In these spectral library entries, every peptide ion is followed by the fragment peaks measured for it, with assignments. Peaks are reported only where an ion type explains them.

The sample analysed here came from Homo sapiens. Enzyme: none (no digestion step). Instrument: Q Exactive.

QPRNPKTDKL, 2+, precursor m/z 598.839
226.118 [11] "b2", 260.196 [31] "y2", 375.224 [13] "y3", 476.270 [15] "y4", 479.238 [8] "b4-NH3",
496.264 [9] "b4", 524.288 [49] "b9-H2O²⁺", 524.784 [89] "b9-NH3²⁺", 593.319 [8] "b5", 701.421 [6] "y6",
703.406 [15] "b6-H2O", 704.383 [25] "b6-NH3", 721.408 [43] "b6", 804.442 [7] "b7-H2O", 822.465 [17] "b7",
919.474 [66] "b8-H2O", 937.486 [75] "b8", 1065.574 [100] "b9"
Chance of being right: 99%

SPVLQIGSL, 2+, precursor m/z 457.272
132.102 [99] "y1", 145.061 [14] "internal GS", 157.097 [22] "a2", 169.133 [9] "internal PV-CO", 185.092 [25] "b2",
197.129 [12] "internal PV", 201.124 [20] "y2-H2O", 214.156 [5] "internal LQ-CO", 219.135 [46] "y2", 242.150 [28] "internal LQ",
258.145 [39] "y3-H2O", 266.149 [8] "b3-H2O", 276.155 [7] "y3", 284.160 [43] "b3", 310.215 [8] "internal PVL",
341.218 [14] "internal VLQ", 371.229 [19] "y4-H2O", 389.242 [6] "y4", 397.245 [38] "b4", 438.270 [22] "internal PVLQ",
499.288 [14] "y5-H2O", 507.292 [13] "b5-H2O", 525.303 [100] "b5", 551.358 [10] "internal PVLQI", 608.377 [9] "internal PVLQIG",
610.393 [8] "a6", 620.377 [8] "b6-H2O", 638.386 [14] "b6", 677.402 [10] "b7-H2O", 695.408 [20] "b7",
711.440 [9] "y7-H2O", 764.432 [9] "b8-H2O", 782.443 [13] "b8", 808.491 [21] "y8-H2O"
Chance of being right: 99%